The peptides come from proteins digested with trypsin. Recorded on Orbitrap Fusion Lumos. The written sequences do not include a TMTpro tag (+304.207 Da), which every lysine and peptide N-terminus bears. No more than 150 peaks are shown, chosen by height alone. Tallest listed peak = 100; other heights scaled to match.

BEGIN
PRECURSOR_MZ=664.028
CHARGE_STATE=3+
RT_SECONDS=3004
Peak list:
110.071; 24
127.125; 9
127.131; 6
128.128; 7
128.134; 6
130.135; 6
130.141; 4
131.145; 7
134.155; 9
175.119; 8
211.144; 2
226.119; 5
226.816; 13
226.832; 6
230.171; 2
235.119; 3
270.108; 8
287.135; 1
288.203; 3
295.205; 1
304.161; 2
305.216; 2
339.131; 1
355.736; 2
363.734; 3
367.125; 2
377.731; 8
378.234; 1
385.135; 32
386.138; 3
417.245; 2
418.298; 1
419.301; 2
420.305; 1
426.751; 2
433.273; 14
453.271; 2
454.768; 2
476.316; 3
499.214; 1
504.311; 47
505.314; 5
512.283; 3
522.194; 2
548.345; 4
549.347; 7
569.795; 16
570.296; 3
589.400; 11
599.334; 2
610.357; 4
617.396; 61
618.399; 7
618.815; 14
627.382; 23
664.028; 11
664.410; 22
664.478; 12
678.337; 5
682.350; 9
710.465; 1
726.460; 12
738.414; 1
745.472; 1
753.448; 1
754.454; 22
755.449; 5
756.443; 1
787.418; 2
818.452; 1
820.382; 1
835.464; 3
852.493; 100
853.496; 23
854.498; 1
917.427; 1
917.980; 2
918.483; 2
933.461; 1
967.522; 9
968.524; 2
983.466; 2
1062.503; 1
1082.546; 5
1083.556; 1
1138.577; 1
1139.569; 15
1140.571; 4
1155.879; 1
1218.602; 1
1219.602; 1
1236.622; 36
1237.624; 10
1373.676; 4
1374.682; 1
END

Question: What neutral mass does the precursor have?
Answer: Neutral mass = 3 × (m/z − 1.00728) = 1989.062 Da.

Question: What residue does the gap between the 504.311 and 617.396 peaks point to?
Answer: The observed gap, 113.085, agrees with the residue mass of leucine or isoleucine (L/I), 113.084.

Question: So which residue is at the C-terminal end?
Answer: Residue: arginine (R).

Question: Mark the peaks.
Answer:
m/z 110.071: immonium H
m/z 127.125: tag reporter
m/z 127.131: tag reporter
m/z 128.128: tag reporter
m/z 128.134: tag reporter
m/z 130.135: tag reporter
m/z 130.141: tag reporter
m/z 131.145: tag reporter
m/z 134.155: tag reporter
m/z 175.119: y1
m/z 211.144: PL internal
m/z 226.119: PQ internal
m/z 235.119: HP internal
m/z 270.108: PGD internal
m/z 287.135: y2-NH3
m/z 304.161: y2
m/z 305.216: cleaved tag
m/z 377.731: b4++
m/z 378.234: b4++ isotope
m/z 385.135: PGDD internal
m/z 386.138: PGDD internal isotope
m/z 417.245: y3
m/z 426.751: y7++
m/z 433.273: b1
m/z 453.271: PLIE internal
m/z 454.768: b6++
m/z 476.316: a2
m/z 504.311: b2
m/z 505.314: b2 isotope
m/z 512.283: b7++
m/z 569.795: b8++
m/z 570.296: b8++ isotope
m/z 589.400: a3
m/z 610.357: y5-NH3
m/z 617.396: b3
m/z 618.399: b3 isotope
m/z 618.815: y11++
m/z 627.382: y5
m/z 664.028: prec+++
m/z 678.337: y12-H2O++
m/z 682.350: b10++
m/z 726.460: a4
m/z 738.414: y6-NH3
m/z 754.454: b4
m/z 787.418: b12++
m/z 835.464: y7-NH3
m/z 852.493: y7
m/z 853.496: y7 isotope
m/z 854.498: y7 2nd isotope
m/z 967.522: y8
m/z 968.524: y8 isotope
m/z 1082.546: y9
m/z 1083.556: y9 isotope
m/z 1138.577: b8
m/z 1139.569: y10
m/z 1140.571: y10 isotope
m/z 1218.602: b9-NH3
m/z 1219.602: b9-NH3 isotope
m/z 1236.622: y11
m/z 1237.624: y11 isotope
m/z 1373.676: y12
m/z 1374.682: y12 isotope

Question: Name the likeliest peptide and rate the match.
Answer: QAIHPGDDPQPLIER
Match probability: 99%

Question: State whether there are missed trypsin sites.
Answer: Zero.